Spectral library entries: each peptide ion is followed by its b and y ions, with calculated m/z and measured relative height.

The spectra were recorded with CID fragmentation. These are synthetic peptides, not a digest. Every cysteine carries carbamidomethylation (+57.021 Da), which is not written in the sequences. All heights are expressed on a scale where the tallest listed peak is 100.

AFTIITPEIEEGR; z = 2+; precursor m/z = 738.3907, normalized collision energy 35
[219.113,1] b2 | [232.140,1] y2 | [320.160,7] b3 | [361.183,2] y3 | [366.680,1] y6++ | [415.206,21] y7++ | [433.245,14] b4 | [465.730,1] y8++
[490.226,5] y4 | [522.272,1] y9++ | [546.329,20] b5 | [578.814,3] y10++ | [603.310,2] y5 | [629.338,35] y11++ | [647.376,30] b6 | [702.872,1] y12++
[732.352,1] y6 | [744.429,1] b7 | [829.405,99] y7 | [873.472,1] b8 | [930.453,100] y8 | [986.556,2] b9 | [1043.537,49] y9 | [1115.598,1] b10
[1156.621,6] y10 | [1244.641,1] b11 | [1257.668,2] y11 | [1301.662,1] b12 | [1404.737,1] y12

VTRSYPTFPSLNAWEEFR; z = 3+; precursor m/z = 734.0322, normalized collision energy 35
[222.632,1] b4++ | [226.119,1] y3++ | [290.640,1] y4++ | [304.164,1] b5++ | [322.187,6] y2 | [357.224,1] b3 | [383.680,1] y5++ | [403.214,1] b7++
[419.198,1] y6++ | [444.257,1] b4 | [451.230,7] y3 | [476.748,10] b8++ | [525.274,4] b9++ | [532.762,2] y8++ | [568.790,3] b10++ | [576.278,1] y9++
[580.273,16] y4 | [607.320,13] b5 | [624.804,100] y10++ | [625.332,100] b11++ | [682.354,14] b12++ | [698.338,9] y11++ | [704.373,3] b6 | [717.872,41] b13++
[766.352,31] y5 | [797.388,6] y13++ | [805.420,10] b7 | [810.912,17] b14++ | [837.389,15] y6 | [875.433,13] b15++ | [878.920,1] y14++ | [922.436,1] y15++
[939.955,10] b16++ | [951.432,28] y7 | [952.489,65] b8 | [1000.487,2] y16++ | [1013.489,9] b17++ | [1049.542,1] b9 | [1064.516,4] y8 | [1136.573,2] b10
[1151.548,4] y9 | [1248.601,16] y10 | [1249.658,13] b11 | [1363.700,1] b12 | [1395.669,1] y11 | [1434.738,1] b13 | [1496.717,1] y12 | [1593.770,1] y13
[1620.817,1] b14

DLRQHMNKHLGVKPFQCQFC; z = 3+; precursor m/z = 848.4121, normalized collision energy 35
[326.117,14] y2 | [385.219,4] b3 | [391.192,2] b6++ | [448.214,3] b7++ | [454.175,3] y3 | [512.261,9] b8++ | [513.278,9] b4 | [557.744,2] y8++
[580.791,7] b9++ | [607.278,2] y9++ | [614.206,8] y4 | [637.333,49] b10++ | [650.337,13] b5 | [665.844,5] b11++ | [692.331,7] y11++ | [715.378,87] b12++
[742.265,14] y5 | [760.860,28] y12++ | [779.425,100] b13++ | [781.377,22] b6 | [824.908,5] y13++ | [827.952,37] b14++ | [881.929,3] y14++ | [889.333,4] y6
[895.420,11] b7 | [901.486,10] b15++ | [947.450,7] y15++ | [965.515,34] b16++ | [986.386,34] y7 | [1023.515,27] b8 | [1045.530,16] b17++ | [1080.008,4] y17++
[1114.481,15] y8 | [1160.574,6] b9 | [1183.094,41] b19++ | [1213.549,2] y9 | [1214.601,4] y19++ | [1270.571,21] y10 | [1273.658,5] b10 | [1330.680,1] b11
[1383.655,10] y11 | [1429.748,1] b12 | [1520.714,3] y12 | [1557.843,1] b13

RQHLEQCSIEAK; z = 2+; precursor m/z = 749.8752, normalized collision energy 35
[218.150,6] y2 | [285.167,5] b2 | [347.193,8] y3 | [354.173,1] y6++ | [396.709,8] b6++ | [418.203,1] y7++ | [422.226,8] b3 | [460.277,5] y4
[476.725,13] b7++ | [520.241,24] b8++ | [535.310,22] b4 | [539.266,1] y9++ | [547.309,7] y5 | [576.783,16] b9++ | [607.795,1] y10++ | [641.304,100] b10++
[664.353,40] b5 | [671.825,3] y11++ | [676.822,65] b11++ | [707.339,13] y6 | [792.411,22] b6 | [835.398,15] y7 | [952.442,11] b7 | [964.440,12] y8
[1039.474,11] b8 | [1077.525,7] y9 | [1152.558,38] b9 | [1214.583,7] y10 | [1281.600,72] b10 | [1342.642,3] y11 | [1352.638,16] b11

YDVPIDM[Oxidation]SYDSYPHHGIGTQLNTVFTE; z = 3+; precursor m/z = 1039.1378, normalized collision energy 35
[378.166,50] b3 | [396.177,38] y3 | [475.219,12] b4 | [495.245,5] y4 | [588.303,9] b5 | [596.293,6] y5 | [703.330,20] b6 | [710.336,9] y6
[777.389,3] y14++ | [823.420,10] y7 | [825.915,57] y15++ | [850.351,13] b14++ | [850.365,13] b7 | [918.880,14] b15++ | [937.397,9] b8 | [947.391,100] b16++
[950.963,67] y17++ | [951.478,41] y8 | [1003.933,39] b17++ | [1008.477,24] y18++ | [1052.526,7] y9 | [1082.968,8] b19++ | [1100.460,5] b9 | [1109.547,15] y10
[1133.524,73] y20++ | [1146.997,31] b20++ | [1215.487,22] b10 | [1222.631,8] y11 | [1279.653,18] y12 | [1302.519,42] b11 | [1465.583,11] b12 | [1476.672,18] y26++
[1484.677,14] b26++ | [1650.823,10] y15 | [1836.753,1] b15 | [1900.919,10] y17

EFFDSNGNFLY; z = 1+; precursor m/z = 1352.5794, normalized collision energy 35
[424.187,1] b3 | [442.234,1] y3 | [539.214,2] b4 | [556.277,1] y4 | [613.298,1] y5 | [626.246,2] b5 | [727.341,10] y6 | [740.289,4] b6
[797.310,6] b7 | [814.373,10] y7 | [911.353,15] b8 | [929.400,13] y8 | [1058.421,63] b9 | [1076.468,16] y9 | [1171.505,100] b10 | [1223.537,1] y10